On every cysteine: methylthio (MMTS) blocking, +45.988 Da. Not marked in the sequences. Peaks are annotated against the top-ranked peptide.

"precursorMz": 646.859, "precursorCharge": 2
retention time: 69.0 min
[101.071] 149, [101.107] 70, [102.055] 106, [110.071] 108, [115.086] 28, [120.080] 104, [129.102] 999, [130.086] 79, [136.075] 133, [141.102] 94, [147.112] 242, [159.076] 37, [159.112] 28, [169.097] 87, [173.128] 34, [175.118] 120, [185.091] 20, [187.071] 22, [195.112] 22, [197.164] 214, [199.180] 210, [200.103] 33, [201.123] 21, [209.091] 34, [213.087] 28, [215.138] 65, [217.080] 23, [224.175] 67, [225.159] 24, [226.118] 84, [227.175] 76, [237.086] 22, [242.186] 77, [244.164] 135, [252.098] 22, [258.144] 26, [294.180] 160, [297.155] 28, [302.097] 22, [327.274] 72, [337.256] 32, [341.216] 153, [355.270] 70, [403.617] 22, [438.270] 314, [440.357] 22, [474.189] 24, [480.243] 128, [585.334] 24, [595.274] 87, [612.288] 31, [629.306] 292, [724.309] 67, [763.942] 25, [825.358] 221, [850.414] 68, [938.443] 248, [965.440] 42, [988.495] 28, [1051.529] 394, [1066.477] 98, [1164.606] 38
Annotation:
mz,ion
147.112,y1
294.180,y2
480.243,y4
595.274,y5
724.309,y6
825.358,y7
938.443,y8
1051.529,y9
1164.606,y10
242.186,b2
355.270,b3
129.102,y1-H2O
130.086,y1-NH3
224.175,b2-H2O
225.159,b2-NH3
337.256,b3-H2O
341.216,b6-NH3(2+)
101.107,a1
327.274,a3
302.097,int EDG
102.055,E immonium
120.080,F immonium
Top candidate: KIIITEDGEFK (confidence 99%)
Modified residues: none
Molecular formula: C59H97N13O19
Theoretical neutral mass: 1291.7024 Da
Bond coverage: 9 of 10
Protein match: DNA-directed RNA polymerase II subunit RPB1 (POLR2A, P24928)
Residues: 1319-1329
Taxon: Homo sapiens
Measured neutral mass: 1291.703 Da
Order taken from the database: G8-E9

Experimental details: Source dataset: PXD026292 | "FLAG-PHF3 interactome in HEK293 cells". The sample derives from Homo sapiens. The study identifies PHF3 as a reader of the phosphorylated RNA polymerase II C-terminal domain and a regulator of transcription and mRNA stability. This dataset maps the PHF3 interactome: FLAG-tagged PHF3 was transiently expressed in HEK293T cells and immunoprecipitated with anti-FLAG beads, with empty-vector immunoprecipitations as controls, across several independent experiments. The digesting enzyme was trypsin. The instrument was Q Exactive, and the fragmentation method was HCD.